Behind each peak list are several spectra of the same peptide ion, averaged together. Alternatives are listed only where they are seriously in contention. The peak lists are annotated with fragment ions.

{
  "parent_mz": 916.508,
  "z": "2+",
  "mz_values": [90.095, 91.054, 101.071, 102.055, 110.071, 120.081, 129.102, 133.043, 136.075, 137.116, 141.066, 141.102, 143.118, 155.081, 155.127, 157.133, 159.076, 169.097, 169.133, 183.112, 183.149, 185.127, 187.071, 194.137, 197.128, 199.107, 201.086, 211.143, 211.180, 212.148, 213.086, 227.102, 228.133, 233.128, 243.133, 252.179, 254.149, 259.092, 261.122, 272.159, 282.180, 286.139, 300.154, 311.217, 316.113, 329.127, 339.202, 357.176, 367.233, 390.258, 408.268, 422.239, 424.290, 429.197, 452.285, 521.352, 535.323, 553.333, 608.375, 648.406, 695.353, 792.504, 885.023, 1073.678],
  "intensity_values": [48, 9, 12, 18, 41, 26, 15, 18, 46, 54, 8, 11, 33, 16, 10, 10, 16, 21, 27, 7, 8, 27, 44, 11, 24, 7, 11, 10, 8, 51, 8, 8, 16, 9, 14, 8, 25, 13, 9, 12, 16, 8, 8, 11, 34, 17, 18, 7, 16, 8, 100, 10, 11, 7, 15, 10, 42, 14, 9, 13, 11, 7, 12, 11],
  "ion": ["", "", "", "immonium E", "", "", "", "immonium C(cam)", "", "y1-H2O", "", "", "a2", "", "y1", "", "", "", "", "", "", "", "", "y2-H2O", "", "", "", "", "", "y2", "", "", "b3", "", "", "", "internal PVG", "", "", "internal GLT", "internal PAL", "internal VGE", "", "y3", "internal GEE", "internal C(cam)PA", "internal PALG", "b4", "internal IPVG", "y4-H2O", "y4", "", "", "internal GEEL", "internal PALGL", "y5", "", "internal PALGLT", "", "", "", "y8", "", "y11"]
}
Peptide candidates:
#1 AVGEELC(cam)PALGLTIPVGK(+8), near certain, 99%
Mods: carbamidomethylation on C7 and a heavy SILAC label on K18
Molecular formula: C75[13C]6H138N18[15N]2O25S
Matched intensity: 46%
Protein: Phosphoribosylformylglycinamidine synthase (purL, P15254)
Position in protein: 759-776
Organism: Escherichia coli
Order not fixed by the main ion series: A1-G3, E5-C7, P8-L10, G11-T13

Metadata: Sample source (organism): Escherichia coli. Peptides were fragmented with HCD.